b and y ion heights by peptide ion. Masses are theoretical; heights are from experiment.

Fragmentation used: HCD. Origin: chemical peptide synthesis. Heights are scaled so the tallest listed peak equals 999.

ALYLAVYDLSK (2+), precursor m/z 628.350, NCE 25
147.113: 20 y1 | 185.128: 240 b2 | 234.145: 50 y2 | 347.229: 40 y3 | 348.192: 569 b3 |
454.758: 20 y8^2 | 461.276: 110 b4 | 462.256: 70 y4 | 532.313: 100 b5 | 536.290: 130 y9^2 |
625.319: 260 y5 | 631.381: 50 b6 | 724.388: 410 y6 | 795.425: 999 y7 | 908.509: 470 y8 |
1071.572: 450 y9

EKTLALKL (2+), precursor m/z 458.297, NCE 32
132.102: 287 y1 | 258.145: 241 b2 | 260.197: 999 y2 | 359.193: 138 b3 | 373.281: 276 y3 |
392.750: 241 b7^2 | 393.776: 126 y7^2 | 444.318: 448 y4 | 472.277: 34 b4 | 543.314: 103 b5 |
557.402: 241 y5 | 656.398: 92 b6 | 658.450: 517 y6 | 784.493: 80 b7 | 786.545: 23 y7

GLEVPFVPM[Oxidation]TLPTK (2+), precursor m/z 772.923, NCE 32
147.113: 50 y1 | 171.113: 839 b2 | 248.160: 30 y2 | 300.155: 999 b3 | 345.213: 300 y3 |
399.224: 90 b4 | 402.220: 30 y7^2 | 451.754: 20 y8^2 | 458.297: 40 y4 | 496.277: 10 b5 |
559.345: 50 y5 | 573.815: 200 y10^2 | 623.349: 40 y11^2 | 643.345: 50 b6 | 706.380: 10 y6 |
742.413: 30 b7 | 803.433: 679 y7 | 902.502: 100 y8 | 1049.570: 50 y9 | 1146.623: 619 y10 |
1245.691: 20 y11

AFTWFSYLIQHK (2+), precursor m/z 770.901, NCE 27
147.113: 80 y1 | 219.113: 290 b2 | 284.172: 220 y2 | 320.160: 380 b3 | 412.230: 210 y3 |
506.240: 110 b4 | 518.285: 70 y8^2 | 525.314: 230 y4 | 611.324: 340 y9^2 | 638.398: 210 y5 |
661.848: 719 y10^2 | 735.382: 80 y11^2 | 740.340: 30 b6 | 801.462: 270 y6 | 888.494: 889 y7 |
903.404: 30 b7 | 1016.488: 50 b8 | 1035.562: 999 y8 | 1129.572: 20 b9 | 1221.641: 350 y9 |
1322.689: 200 y10 | 1394.689: 30 b11

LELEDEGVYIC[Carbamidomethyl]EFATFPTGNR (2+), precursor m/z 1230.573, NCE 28
243.134: 240 b2 | 346.183: 70 y3 | 356.218: 110 b3 | 447.231: 40 y4 | 485.261: 50 b4 |
544.284: 999 y5 | 600.288: 60 b5 | 691.352: 330 y6 | 729.330: 50 b6 | 786.352: 80 b7 |
792.400: 300 y7 | 863.437: 250 y8 | 885.420: 140 b8 | 1010.505: 190 y9 | 1048.483: 100 b9 |
1139.548: 140 y10 | 1161.567: 40 b10 | 1299.579: 549 y11 | 1412.663: 310 y12 | 1575.726: 539 y13 |
1674.794: 40 y14 | 1731.816: 140 y15 | 1860.859: 30 y16 | 1975.885: 30 y17

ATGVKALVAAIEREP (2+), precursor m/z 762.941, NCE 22
116.071: 200 y1 | 245.113: 50 y2 | 329.182: 100 b4 | 401.214: 40 y3 | 457.277: 50 b5 |
528.314: 90 b6 | 530.257: 80 y4 | 598.854: 90 y11^2 | 640.888: 150 b13^2 | 641.398: 190 b7 |
643.341: 90 y5 | 676.898: 70 y13^2 | 705.409: 999 b14^2 | 740.466: 150 b8 | 785.415: 190 y7 |
811.504: 80 b9 | 882.541: 70 b10 | 884.484: 140 y8 | 997.568: 80 y9 | 1068.605: 140 y10 |
1124.667: 50 b12 | 1196.700: 80 y11

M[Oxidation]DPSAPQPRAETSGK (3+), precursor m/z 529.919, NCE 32
147.113: 50 y1 | 204.134: 50 y2 | 263.070: 260 b2 | 291.166: 30 y3 | 360.122: 20 b3 |
392.214: 30 y4 | 423.227: 20 y8^2 | 535.783: 380 y10^2 | 571.302: 170 y11^2 | 614.818: 250 y12^2 |
663.344: 999 y13^2 | 720.857: 50 y14^2 | 845.448: 70 y8 | 1070.559: 110 y10 | 1141.596: 20 y11 |
1228.628: 20 y12